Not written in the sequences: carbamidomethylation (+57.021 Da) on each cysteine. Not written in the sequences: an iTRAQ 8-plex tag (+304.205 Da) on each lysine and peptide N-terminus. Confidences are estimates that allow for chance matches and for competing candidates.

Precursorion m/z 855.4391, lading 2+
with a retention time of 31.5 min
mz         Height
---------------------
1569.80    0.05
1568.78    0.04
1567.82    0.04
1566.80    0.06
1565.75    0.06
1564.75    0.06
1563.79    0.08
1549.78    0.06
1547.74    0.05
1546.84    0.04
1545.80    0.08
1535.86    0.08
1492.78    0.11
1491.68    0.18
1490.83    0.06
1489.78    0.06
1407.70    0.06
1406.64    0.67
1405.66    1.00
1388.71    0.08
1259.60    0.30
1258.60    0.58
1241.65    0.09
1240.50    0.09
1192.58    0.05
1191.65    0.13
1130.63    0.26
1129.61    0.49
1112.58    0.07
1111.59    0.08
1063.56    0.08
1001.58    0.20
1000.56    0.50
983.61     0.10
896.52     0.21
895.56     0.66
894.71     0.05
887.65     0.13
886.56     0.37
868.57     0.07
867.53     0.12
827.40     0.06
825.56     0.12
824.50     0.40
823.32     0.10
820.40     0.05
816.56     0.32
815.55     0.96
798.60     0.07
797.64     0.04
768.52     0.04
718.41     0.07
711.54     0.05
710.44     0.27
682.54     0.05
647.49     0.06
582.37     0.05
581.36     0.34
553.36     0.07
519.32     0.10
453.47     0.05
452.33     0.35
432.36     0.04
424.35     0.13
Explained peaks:
432.36 y4
519.32 y5 +S
647.49 y6 +Q
718.41 y7 +A
815.55 y8 +P
886.56 y9 +A
1000.56 y10 +N
1129.61 y11 +E
1258.60 y12 +E
452.33 b1 +F
581.36 b2 +E
710.44 b3 +E
824.50 b4 +N
895.56 b5 +A
1063.56 b7 +PA
1191.65 b8 +Q
1535.86 b12
798.60 y8-NH3
983.61 y10-NH3
1111.59 y11-H2O
1241.65 y12-NH3
424.35 a1
553.36 a2
682.54 a3
867.53 a5
453.47 b1 isotope
582.37 b2 isotope
711.54 b3 isotope
816.56 y8 isotope
825.56 b4 isotope
887.65 y9 isotope
896.52 b5 isotope
1001.58 y10 isotope
1130.63 y11 isotope
1192.58 b8 isotope
1259.60 y12 isotope
Peptide call: FEENAPAQSTGVR
Confidence in the match: confident
Chemical formula: C66[13C]7H116N21[15N]O25
Monoisotopic mass: 1708.8687 Da
Precursor mass error: -3.0 ppm
Share of listed intensity explained: 70%
Protein match: F-actin monooxygenase (Mical3, A0A8I6A4K7)

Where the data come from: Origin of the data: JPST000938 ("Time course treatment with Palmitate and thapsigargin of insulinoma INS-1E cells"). This one is from Rattus rattus. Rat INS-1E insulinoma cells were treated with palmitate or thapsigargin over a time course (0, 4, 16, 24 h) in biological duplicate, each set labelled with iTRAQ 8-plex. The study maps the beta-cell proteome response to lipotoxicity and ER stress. Recorded for this sample: material: INS-1E insulinoma cells; strain: INS-1E. Cleaved with trypsin. These are CID spectra acquired on LTQ Orbitrap Velos. Fragment m/z values are accurate only to about 0.5.